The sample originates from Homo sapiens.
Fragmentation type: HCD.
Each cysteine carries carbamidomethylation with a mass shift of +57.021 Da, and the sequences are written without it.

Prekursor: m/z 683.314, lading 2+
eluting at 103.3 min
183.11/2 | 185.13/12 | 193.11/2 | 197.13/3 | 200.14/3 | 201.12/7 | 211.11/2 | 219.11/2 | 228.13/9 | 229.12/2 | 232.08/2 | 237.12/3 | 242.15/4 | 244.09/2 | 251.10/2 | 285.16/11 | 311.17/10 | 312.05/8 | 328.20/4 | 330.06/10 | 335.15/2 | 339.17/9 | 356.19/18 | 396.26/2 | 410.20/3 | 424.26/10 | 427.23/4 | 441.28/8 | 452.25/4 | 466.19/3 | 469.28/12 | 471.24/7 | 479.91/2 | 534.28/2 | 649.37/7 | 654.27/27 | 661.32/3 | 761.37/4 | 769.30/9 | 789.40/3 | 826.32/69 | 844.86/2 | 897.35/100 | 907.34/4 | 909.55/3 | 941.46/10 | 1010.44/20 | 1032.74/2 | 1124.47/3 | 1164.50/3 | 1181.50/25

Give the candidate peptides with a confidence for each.
ALGNIAGDSTMCR, 0.99

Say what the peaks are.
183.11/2 [unassigned] | 185.13/12 [b2] | 193.11/2 [unassigned] | 197.13/3 [unassigned] | 200.14/3 [int. NI-CO] | 201.12/7 [unassigned] | 211.11/2 [unassigned] | 219.11/2 [unassigned] | 228.13/9 [int. NI] | 229.12/2 [unassigned] | 232.08/2 [unassigned] | 237.12/3 [unassigned] | 242.15/4 [b3] | 244.09/2 [int. AGD] | 251.10/2 [unassigned] | 285.16/11 [int. LGN] | 311.17/10 [unassigned] | 312.05/8 [unassigned] | 328.20/4 [a4] | 330.06/10 [unassigned] | 335.15/2 [y2] | 339.17/9 [b4-NH3] | 356.19/18 [b4] | 396.26/2 [unassigned] | 410.20/3 [unassigned] | 424.26/10 [unassigned] | 427.23/4 [unassigned] | 441.28/8 [a5] | 452.25/4 [b5-NH3] | 466.19/3 [y3] | 469.28/12 [b5] | 471.24/7 [unassigned] | 479.91/2 [unassigned] | 534.28/2 [unassigned] | 649.37/7 [unassigned] | 654.27/27 [y5] | 661.32/3 [unassigned] | 761.37/4 [unassigned] | 769.30/9 [y6] | 789.40/3 [unassigned] | 826.32/69 [y7] | 844.86/2 [unassigned] | 897.35/100 [y8] | 907.34/4 [unassigned] | 909.55/3 [unassigned] | 941.46/10 [unassigned] | 1010.44/20 [y9] | 1032.74/2 [unassigned] | 1124.47/3 [y10] | 1164.50/3 [unassigned] | 1181.50/25 [y11]